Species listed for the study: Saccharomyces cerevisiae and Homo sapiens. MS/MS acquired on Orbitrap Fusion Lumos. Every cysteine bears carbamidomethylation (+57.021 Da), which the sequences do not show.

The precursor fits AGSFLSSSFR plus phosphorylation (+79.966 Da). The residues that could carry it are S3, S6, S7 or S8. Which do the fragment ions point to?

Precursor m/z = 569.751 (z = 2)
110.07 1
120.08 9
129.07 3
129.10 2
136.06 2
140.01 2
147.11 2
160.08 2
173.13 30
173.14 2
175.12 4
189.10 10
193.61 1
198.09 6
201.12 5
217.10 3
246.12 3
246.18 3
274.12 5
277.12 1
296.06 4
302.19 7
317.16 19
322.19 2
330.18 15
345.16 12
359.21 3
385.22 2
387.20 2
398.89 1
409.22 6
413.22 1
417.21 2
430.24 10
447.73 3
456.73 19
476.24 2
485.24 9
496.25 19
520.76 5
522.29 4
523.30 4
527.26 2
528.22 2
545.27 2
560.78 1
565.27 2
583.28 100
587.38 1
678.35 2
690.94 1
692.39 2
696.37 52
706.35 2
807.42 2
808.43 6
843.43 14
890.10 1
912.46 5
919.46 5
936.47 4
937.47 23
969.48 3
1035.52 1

The residue carrying it is S3: AGS[Phospho]FLSSSFR. Ion(s) y(5) at 583.28, y(6) at 696.37 and y(7) at 843.43: match for S3, no match for S6. Ion(s) y(4) at 496.25, y(5) at 583.28 and y(6) at 696.37: match for S3, no match for S7. y(4) at 496.25, y(5) at 583.28 and y(6) at 696.37 can be explained by S3 but not by S8.

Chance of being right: 99%
Explained peaks:
F immonium: 120.08
b(2): 129.07
internal-LS-CO: 173.13
y(1): 175.12
b(3)-H3PO4: 198.09
internal-LS: 201.12
b(3): 296.06
y(2): 322.19
b(4)-H3PO4: 345.16
y(3): 409.22
y(7)-H2O(2+): 413.22
y(8)-H3PO4(2+): 456.73
y(9)-H3PO4(2+): 485.24
y(4): 496.25
precursor-H3PO4(2+): 520.76
b(6)-H3PO4: 545.27
y(5)-H2O: 565.27
y(5): 583.28
y(6)-H2O: 678.35
y(6): 696.37
y(7): 843.43
y(8)-H3PO4: 912.46
y(9)-H3PO4: 969.48